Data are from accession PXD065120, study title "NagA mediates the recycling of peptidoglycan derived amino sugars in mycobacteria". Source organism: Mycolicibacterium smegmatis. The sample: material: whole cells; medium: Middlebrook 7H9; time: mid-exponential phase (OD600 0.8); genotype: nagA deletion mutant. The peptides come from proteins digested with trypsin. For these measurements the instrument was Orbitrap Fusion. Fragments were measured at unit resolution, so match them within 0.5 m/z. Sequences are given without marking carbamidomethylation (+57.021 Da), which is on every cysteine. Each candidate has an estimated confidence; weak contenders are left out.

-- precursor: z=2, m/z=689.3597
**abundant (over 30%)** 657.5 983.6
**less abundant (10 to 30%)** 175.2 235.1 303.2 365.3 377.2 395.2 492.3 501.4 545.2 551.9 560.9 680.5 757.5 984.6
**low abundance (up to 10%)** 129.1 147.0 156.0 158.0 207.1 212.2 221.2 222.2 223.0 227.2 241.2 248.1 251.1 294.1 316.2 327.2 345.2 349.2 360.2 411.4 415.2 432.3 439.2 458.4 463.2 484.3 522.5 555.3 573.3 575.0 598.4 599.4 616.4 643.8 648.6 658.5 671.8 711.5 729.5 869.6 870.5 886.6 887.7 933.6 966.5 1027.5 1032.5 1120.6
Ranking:
* EQHPEVLIEQR (prob. 99%)
Formula: C59H96N18O20
Monoisotopic mass: 1376.7048 Da
Bonds covered: 9 of 10
Order not fixed by the main ion series: E1-Q2
Fragment ions: y1+ at 175.2 | y2+ at 303.2 | y3+ at 432.3 | y4+ at 545.2 | y5+ at 658.5 | y6+ at 757.5 | y7+ at 886.6 | y8+ at 983.6 | y9+ at 1120.6 | y9++ at 560.9 | b3+ at 395.2 | b4+ at 492.3 | y1-NH3+ at 158.0 | y3-NH3+ at 415.2 | y7-NH3+ at 869.6 | y8-NH3+ at 966.5 | y9-H2O++ at 551.9 | b2-NH3+ at 241.2 | b3-H2O+ at 377.2 | parent-H2O++ at 680.5 | y7+ M+1 at 887.7 | y8+ M+1 at 984.6